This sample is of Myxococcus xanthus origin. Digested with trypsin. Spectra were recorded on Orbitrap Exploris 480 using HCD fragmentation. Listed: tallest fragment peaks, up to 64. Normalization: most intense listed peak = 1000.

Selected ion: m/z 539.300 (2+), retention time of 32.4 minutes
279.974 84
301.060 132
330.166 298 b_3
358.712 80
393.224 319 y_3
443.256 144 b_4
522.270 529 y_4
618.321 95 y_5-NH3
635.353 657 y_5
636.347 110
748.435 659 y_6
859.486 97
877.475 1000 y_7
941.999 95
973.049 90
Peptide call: SLELLEAFR, 0.99
Mods: none
Protein's organism: Myxococcus xanthus
Order not fixed by the main ion series: S1-L2, A7-R9